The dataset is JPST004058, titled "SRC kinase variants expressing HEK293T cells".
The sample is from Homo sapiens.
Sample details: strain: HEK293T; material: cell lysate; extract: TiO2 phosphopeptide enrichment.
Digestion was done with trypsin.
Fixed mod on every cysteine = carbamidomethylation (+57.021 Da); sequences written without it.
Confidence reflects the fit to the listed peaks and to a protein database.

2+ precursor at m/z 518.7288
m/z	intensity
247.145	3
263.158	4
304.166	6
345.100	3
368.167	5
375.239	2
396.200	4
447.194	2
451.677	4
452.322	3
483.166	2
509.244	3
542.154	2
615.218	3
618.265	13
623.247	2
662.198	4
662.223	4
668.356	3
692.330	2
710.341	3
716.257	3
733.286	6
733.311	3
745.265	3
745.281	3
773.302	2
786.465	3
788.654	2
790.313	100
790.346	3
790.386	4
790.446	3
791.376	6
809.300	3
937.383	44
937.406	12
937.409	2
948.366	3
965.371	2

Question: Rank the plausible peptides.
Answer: {"VFGDY[+79.9663]LSR": 0.99}

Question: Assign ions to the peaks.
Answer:
mz,ion
247.15,b2
304.17,b3
375.24,y3
618.27,y4
662.22,b5
733.29,y5
790.31,y6
937.38,y7

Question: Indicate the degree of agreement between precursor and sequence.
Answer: The theoretical value, m/z 518.7286, yields a relative error of +0.4 ppm.

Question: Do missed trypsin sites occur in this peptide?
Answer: There are none.

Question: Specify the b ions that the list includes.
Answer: b2, b3 and b5.